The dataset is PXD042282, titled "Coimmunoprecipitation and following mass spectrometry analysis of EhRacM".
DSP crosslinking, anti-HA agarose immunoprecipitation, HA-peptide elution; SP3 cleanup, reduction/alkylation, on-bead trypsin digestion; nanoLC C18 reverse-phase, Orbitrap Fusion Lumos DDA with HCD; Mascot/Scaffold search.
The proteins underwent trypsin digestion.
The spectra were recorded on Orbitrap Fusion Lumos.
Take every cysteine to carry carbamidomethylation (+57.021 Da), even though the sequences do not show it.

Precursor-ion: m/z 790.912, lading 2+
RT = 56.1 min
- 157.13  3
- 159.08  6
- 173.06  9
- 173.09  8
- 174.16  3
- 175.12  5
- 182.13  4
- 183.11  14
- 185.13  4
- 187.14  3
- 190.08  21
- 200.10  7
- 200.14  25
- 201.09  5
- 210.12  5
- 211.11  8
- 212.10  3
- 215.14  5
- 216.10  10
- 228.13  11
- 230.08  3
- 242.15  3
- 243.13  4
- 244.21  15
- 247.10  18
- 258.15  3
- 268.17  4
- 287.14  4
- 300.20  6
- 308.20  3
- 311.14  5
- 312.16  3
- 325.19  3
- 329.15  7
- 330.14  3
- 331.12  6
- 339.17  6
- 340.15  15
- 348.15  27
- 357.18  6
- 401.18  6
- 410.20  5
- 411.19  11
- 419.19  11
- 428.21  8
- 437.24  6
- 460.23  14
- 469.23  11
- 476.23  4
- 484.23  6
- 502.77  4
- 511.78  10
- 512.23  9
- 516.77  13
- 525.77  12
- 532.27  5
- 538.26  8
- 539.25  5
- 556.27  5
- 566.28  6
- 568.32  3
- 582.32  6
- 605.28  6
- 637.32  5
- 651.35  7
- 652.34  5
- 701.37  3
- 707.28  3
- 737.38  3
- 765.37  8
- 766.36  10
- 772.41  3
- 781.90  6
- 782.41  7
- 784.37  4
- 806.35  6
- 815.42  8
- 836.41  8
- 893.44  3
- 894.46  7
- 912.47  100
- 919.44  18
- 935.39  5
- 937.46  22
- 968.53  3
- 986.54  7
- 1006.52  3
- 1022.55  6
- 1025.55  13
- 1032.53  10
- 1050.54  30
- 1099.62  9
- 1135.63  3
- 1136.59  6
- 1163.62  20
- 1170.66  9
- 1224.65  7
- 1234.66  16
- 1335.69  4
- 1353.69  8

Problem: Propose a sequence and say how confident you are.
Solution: QVEAQLPPIEEAEK
Confidence: 0.99

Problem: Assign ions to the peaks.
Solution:
476.23  y4
605.28  y5
815.42  y7
912.47  y8
1025.55  y9
1224.65  y11
1353.69  y12
228.13  b2
357.18  b3
428.21  b4
556.27  b5
258.15  y2-18
894.46  y8-18
1136.59  y10-17
210.12  b2-18
211.11  b2-17
339.17  b3-18
340.15  b3-17
410.20  b4-18
411.19  b4-17
538.26  b5-18
651.35  b6-18
652.34  b6-17
200.14  a2
781.90  precursor-18(2+)
308.20  int LPP
311.14  int EAQ-18
329.15  int EAQ
437.24  int PPIE
566.28  int PPIEE
637.32  int PPIEEA
782.41  precursor-18(2+)+i

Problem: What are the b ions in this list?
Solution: b2, b3, b4 and b5.

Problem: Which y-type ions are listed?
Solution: y4, y5, y7, y8, y9, y11 and y12.

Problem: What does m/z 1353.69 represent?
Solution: m/z 1353.69, ion y12, the last 12 residues (EAQLPPIEEAEK), charge 1+.